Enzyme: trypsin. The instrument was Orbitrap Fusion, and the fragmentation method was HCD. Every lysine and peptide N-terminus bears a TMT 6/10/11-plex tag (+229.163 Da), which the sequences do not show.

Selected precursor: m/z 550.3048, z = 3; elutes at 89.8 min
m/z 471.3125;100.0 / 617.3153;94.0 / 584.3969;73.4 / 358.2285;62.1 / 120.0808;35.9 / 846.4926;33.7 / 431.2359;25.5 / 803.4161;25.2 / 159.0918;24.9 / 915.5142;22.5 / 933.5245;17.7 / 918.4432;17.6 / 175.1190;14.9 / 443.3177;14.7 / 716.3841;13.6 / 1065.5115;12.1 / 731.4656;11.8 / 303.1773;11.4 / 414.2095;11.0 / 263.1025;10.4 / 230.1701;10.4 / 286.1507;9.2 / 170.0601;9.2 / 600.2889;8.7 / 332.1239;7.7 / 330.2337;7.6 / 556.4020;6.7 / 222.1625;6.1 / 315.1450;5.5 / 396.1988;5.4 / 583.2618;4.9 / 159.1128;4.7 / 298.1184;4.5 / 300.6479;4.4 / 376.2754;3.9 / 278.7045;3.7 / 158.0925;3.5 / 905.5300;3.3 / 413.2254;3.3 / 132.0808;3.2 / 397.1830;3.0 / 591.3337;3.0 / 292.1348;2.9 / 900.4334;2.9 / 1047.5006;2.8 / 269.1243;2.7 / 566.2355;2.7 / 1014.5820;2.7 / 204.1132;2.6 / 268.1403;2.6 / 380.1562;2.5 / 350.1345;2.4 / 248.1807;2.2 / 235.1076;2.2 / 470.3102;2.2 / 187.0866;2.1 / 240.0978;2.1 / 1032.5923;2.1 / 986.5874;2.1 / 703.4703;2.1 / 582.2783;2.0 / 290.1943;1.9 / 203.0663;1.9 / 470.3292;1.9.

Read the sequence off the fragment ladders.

Precursor neutral mass is 1647.893 Da (m/z 550.3048, charge state 3+).

From a start of water plus a proton (19.018), the y ions read from the C-terminal end:
y1 175.1190: +156.1012 = R
y2 303.1773: +128.0583 = Q
y3 431.2359: +128.0586 = Q
y4 617.3153: +186.0794 = W
y5 716.3841: +99.0688 = V
y6 803.4161: +87.0320 = S
y7 918.4432: +115.0271 = D
y8 1065.5115: +147.0683 = F
Gap between the last y ion and the whole peptide (MH+): 583.39 = a stretch of undetermined residues

b fragments, read from the N-terminus, starting with one proton (1.007):
b1 358.2285: +357.2212 = Q with the terminal +229.16
b2 471.3125: +113.0840 = L/I
b3 584.3969: +113.0844 = L/I
b4 731.4656: +147.0687 = F
b5 846.4926: +115.0270 = D
b6 933.5245: +87.0319 = S
b7 1032.5923: +99.0678 = V

Answer: the peptide is QIIFDSVWQQR, with calculated mass 1647.894 Da. These steps cannot tell L from I.

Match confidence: near certain, 99%
Identified fragments:
120.0808 → immonium F
158.0925 → y1-17
159.0918 → immonium W
175.1190 → y1
203.0663 → internal DS
230.1701 → intact tag
235.1076 → internal FD-28
263.1025 → internal FD
286.1507 → y2-17
300.6479 → y4-17^2
303.1773 → y2
315.1450 → internal WQ
330.2337 → a1
332.1239 → internal FDS-18
350.1345 → internal FDS
358.2285 → b1
413.2254 → y3-18
414.2095 → y3-17
431.2359 → y3
443.3177 → a2
471.3125 → b2
556.4020 → a3
584.3969 → b3
600.2889 → y4-17
617.3153 → y4
703.4703 → a4
716.3841 → y5
731.4656 → b4
803.4161 → y6
846.4926 → b5
900.4334 → y7-18
905.5300 → a6
915.5142 → b6-18
918.4432 → y7
933.5245 → b6
1014.5820 → b7-18
1032.5923 → b7
1047.5006 → y8-18
1065.5115 → y8